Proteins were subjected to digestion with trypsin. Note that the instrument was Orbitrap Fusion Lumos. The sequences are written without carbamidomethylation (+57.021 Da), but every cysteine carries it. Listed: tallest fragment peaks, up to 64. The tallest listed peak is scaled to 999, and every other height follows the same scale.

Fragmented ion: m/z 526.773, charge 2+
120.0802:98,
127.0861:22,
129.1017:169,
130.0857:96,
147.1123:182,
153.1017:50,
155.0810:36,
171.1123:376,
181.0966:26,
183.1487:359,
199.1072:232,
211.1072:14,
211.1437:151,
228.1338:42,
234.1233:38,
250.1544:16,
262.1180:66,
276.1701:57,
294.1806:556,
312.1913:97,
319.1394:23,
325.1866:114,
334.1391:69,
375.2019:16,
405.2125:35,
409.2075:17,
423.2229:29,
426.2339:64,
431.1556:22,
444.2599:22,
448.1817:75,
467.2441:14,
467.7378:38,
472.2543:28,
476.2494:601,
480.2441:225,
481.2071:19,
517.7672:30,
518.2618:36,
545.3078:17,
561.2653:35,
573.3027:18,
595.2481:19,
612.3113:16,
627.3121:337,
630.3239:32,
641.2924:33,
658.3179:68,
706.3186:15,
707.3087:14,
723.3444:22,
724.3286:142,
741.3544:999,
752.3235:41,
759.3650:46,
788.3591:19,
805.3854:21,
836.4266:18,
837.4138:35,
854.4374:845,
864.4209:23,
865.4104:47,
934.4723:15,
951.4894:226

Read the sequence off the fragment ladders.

The precursor has m/z 526.773 and charge 2+, which gives a neutral mass of 1051.531 Da.

y ions, from the C-terminus, starting at water plus a proton (19.018):
y1 147.1123: +128.0945 = K
y2 294.1806: +147.0683 = F
y3 423.2229: +129.0423 = E
y4 480.2441: +57.0212 = G
y5 627.3121: +147.0680 = F
y6 741.3544: +114.0423 = N
y7 854.4374: +113.0830 = L/I
y8 951.4894: +97.0520 = P
Subtract the last y ion from the whole peptide (MH+): 101.05 = T

The b-ion series, read from the N-terminus, with a start of 1.007 (one proton):
b2 199.1072: +198.0999 = a gap (could be P + T, in either order)
b3 312.1913: +113.0841 = L/I
b4 426.2339: +114.0426 = N
b5 573.3027: +147.0688 = F
b6 630.3239: +57.0212 = G
b7 759.3650: +129.0411 = E
How far from the last b ion to MH+ minus water? 275.16 = a gap (could be F + K, in either order)

Match: TPLNFGEFK, calculated mass 1051.534 Da. The steps do not tell L from I, so the letters chosen there are not shown by the ladders.

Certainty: secure, 99%
Annotation: 147.1123 -> y1, 294.1806 -> y2, 423.2229 -> y3, 480.2441 -> y4, 627.3121 -> y5, 741.3544 -> y6, 854.4374 -> y7, 951.4894 -> y8, 476.2494 -> y8(2+), 199.1072 -> b2, 312.1913 -> b3, 426.2339 -> b4, 573.3027 -> b5, 630.3239 -> b6, 759.3650 -> b7, 129.1017 -> y1-18, 130.0857 -> y1-17, 276.1701 -> y2-18, 405.2125 -> y3-18, 723.3444 -> y6-18, 724.3286 -> y6-17, 836.4266 -> y7-18, 837.4138 -> y7-17, 934.4723 -> y8-17, 467.2441 -> y8-18(2+), 467.7378 -> y8-17(2+), 181.0966 -> b2-18, 409.2075 -> b4-17, 612.3113 -> b6-18, 171.1123 -> a2, 545.3078 -> a5, 517.7672 -> parent-18(2+), 518.2618 -> parent-17(2+), 183.1487 -> internal-PL-28, 211.1437 -> internal-PL, 228.1338 -> internal-LN, 234.1233 -> internal-NF-28, 262.1180 -> internal-NF, 319.1394 -> internal-NFG, 325.1866 -> internal-PLN, 334.1391 -> internal-FGE, 375.2019 -> internal-LNF, 448.1817 -> internal-NFGE, 472.2543 -> internal-PLNF, 481.2071 -> internal-FGEF, 658.3179 -> internal-PLNFGE, 120.0802 -> F immonium